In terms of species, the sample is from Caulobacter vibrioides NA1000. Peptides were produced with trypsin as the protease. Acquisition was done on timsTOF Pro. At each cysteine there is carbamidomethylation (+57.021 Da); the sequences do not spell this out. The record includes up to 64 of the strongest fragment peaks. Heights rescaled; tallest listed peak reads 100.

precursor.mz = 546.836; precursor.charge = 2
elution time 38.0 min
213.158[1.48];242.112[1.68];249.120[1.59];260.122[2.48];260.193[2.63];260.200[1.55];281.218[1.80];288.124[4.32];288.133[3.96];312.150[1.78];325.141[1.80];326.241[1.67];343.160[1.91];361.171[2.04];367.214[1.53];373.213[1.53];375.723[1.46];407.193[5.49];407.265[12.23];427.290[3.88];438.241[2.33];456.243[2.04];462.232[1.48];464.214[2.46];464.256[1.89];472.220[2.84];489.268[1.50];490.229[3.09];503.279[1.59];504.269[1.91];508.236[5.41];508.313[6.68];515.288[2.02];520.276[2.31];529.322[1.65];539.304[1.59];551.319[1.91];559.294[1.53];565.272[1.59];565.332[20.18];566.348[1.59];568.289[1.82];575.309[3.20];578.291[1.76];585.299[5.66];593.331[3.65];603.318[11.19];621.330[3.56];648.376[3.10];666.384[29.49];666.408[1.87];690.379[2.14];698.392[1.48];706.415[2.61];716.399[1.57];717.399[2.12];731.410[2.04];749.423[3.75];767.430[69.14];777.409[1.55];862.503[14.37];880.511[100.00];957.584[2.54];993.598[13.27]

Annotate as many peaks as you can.
b2	213.16
internal TTG-H2O	242.11
internal TTG	260.12
y2	260.20
b3	326.24
internal TTGT	361.17
internal TGTF	407.19
y3	407.27
b4	427.29
y4	508.31
y5	565.33
y6-H2O	648.38
y6	666.38
y7-H2O	749.42
y7	767.43
y8-H2O	862.50
y8	880.51
y9	993.60

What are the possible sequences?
{"VILTTGTFLK": "very high"}

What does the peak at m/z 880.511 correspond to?
The peak at m/z 880.511 is the ion y8, which here means the last 8 residues (LTTGTFLK), charge 1+.